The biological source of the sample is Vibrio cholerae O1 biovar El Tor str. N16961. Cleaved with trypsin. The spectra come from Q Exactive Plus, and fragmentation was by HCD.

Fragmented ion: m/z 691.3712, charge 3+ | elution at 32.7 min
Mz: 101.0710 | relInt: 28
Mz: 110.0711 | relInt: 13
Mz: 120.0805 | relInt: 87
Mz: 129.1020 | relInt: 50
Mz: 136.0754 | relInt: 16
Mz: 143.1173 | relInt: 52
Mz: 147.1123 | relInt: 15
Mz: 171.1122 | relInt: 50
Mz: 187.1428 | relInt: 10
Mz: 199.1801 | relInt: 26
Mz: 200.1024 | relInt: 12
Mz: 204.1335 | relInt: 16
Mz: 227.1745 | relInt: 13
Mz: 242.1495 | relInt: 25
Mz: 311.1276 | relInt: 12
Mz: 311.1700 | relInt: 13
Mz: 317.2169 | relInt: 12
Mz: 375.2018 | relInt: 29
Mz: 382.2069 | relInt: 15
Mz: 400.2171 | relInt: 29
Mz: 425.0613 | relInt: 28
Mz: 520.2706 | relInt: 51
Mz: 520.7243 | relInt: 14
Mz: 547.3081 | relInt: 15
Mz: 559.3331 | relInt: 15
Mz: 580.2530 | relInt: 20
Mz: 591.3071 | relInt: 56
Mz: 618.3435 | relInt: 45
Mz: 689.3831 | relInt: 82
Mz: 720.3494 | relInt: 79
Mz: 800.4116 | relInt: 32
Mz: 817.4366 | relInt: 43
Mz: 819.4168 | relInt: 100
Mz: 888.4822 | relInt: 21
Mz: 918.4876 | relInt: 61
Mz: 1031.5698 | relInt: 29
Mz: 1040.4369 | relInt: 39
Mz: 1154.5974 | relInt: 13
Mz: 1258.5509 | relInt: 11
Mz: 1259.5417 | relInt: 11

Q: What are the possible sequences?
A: AVASAIANQSQLVVEAGTGTGK
ID confidence: 99%

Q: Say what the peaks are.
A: immonium Q (101.0710), y1-H2O (129.1020), a2 (143.1173), y1 (147.1123), b2 (171.1122), y2 (204.1335), b3 (242.1495), b4-H2O (311.1700), b5-H2O (382.2069), b5 (400.2171), y6 (520.2706), y7 (591.3071), y8 (720.3494), y9 (819.4168), y10 (918.4876), y11 (1031.5698)